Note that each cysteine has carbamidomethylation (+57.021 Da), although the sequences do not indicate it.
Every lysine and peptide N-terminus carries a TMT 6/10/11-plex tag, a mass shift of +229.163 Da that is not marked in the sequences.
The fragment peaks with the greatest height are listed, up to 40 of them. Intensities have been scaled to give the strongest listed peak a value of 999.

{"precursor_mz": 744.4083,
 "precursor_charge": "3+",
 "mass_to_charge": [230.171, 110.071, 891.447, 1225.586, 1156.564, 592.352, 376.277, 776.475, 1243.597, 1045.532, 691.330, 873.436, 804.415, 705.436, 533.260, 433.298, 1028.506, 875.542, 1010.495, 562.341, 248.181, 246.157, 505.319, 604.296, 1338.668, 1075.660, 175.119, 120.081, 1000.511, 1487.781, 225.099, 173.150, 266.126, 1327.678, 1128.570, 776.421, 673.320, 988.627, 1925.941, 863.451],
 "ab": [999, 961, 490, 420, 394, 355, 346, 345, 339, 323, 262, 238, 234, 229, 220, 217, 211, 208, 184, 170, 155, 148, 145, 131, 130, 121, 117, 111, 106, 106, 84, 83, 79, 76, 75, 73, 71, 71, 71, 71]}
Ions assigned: 110.071 immonium H | 225.099 int. SH | 230.171 whole tag | 266.126 int. HQ | 376.277 y1+ | 505.319 y2+ | 533.260 b3+ | 592.352 y3+ | 604.296 b4+ | 673.320 b5-H2O+ | 691.330 b5+ | 705.436 y4+ | 776.421 a6+ | 776.475 y5+ | 804.415 b6+ | 863.451 a7+ | 873.436 b7-H2O+ | 875.542 y6+ | 891.447 b7+ | 988.627 y7+ | 1000.511 a8+ | 1010.495 b8-H2O+ | 1028.506 b8+ | 1075.660 y8+ | 1128.570 a9+ | 1156.564 b9+ | 1225.586 b10-H2O+ | 1243.597 b10+ | 1338.668 b11-H2O+
Assignment: GMDASLSHQSLVALSEK, probability 99%
PTMs: only the fixed ones
Molecular formula: C90[13C]8H165N23[15N]2O31S
Matched intensity: 83%
Backbone bonds with an ion: 14 of 16
From protein: HAUS augmin-like complex subunit 1 (HAUS1, Q96CS2)
Location: 207-223
Measured neutral mass: 2230.203 Da

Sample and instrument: Material from Homo sapiens was analysed. Recorded for this sample: strain: iPSC line with NKX2-1 GFP and SFTPC tdTomato reporters; material: iPSC-derived alveolar epithelial type 2 cells; genotype: doxycycline-inducible KRAS G12D in AAVS1; extract: whole proteome; tmt mix: doxycycline vs vehicle. Proteolysis: trypsin. Measurements were performed with Q Exactive HF-X as the instrument. The peak lists were processed by MaxQuant, which moves fragments of known charge to their 1+ m/z.